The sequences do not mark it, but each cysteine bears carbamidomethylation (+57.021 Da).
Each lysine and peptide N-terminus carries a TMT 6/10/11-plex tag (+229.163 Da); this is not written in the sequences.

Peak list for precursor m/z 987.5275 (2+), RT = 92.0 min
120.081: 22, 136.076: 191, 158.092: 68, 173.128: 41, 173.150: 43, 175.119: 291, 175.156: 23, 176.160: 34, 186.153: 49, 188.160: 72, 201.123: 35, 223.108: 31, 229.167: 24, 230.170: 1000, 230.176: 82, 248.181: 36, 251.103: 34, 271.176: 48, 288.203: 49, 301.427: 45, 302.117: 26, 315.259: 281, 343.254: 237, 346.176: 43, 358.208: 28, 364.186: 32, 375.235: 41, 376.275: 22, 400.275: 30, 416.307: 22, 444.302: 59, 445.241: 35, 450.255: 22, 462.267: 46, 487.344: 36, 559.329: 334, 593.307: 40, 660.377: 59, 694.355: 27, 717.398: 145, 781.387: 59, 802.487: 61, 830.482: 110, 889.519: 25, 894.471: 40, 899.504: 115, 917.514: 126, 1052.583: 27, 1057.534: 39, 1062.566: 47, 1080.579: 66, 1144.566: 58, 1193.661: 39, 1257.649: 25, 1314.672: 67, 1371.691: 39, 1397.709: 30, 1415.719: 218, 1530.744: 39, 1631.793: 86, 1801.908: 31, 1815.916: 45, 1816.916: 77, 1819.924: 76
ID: ITDTGLSYLSTMSSLR (0.99)
Elemental formula: C82[13C]4H145N20[15N]O29S
Calculated mass: 1973.0342 Da
Error: +3.1 ppm
Matched intensity: 84%
Protein match: F-box/LRR-repeat protein 16 (Fbxl16, A2RT62)
Position in protein: 385-400
Organism: Mus musculus
Residues the ladder does not order: none
Assigned peaks: 230.170 tag ion; 559.329 b3; 175.119 y1; 315.259 a1; 343.254 b1; 1415.719 y13; 136.076 immonium Y; 717.398 b5; 917.514 b7; 899.504 b7-H2O; 830.482 b6; 1631.793 y15; 158.092 y1-NH3; 1314.672 y12; 1080.579 b8; 802.487 a6; 444.302 b2; 660.377 b4; 781.387 y7; 1144.566 y10; 288.203 y2; 271.176 y2-NH3; 1062.566 b8-H2O; 462.267 y4; 346.176 LSY-H2O internal; 173.128 LS-CO internal; 375.235 y3; 593.307 y5; 894.471 y8; 1193.661 b9; 1057.534 y9; 1530.744 y14; 445.241 y4-NH3; 201.123 LS internal; 251.103 SY internal; 364.186 LSY internal; 223.108 SY-CO internal; 1397.709 y13-H2O; 358.208 y3-NH3; 694.355 y6; 1052.583 a8; 889.519 a7; 1257.649 y11; 416.307 a2

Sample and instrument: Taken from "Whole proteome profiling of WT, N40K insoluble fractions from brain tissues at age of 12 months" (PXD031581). The biological source of the sample is Mus musculus. Hippocampus extracted with RIPA; insoluble pellet in 8 M urea/2% SDS, in-gel digestion, TMT labeling, basic pH RP-HPLC into 80 fractions, 2.5 h C18 nanoLC gradient, Q Exactive HF data-dependent MS/MS. Recorded for this sample: run type: fraction series; material: hippocampus; time: 12 months of age; extract: RIPA-insoluble fraction (8 M urea, 2% SDS); tmt mix: wild type and N40K transgenic; fraction: 25. The proteins were cleaved with trypsin. The spectra come from Q Exactive HF, and fragmentation was by HCD.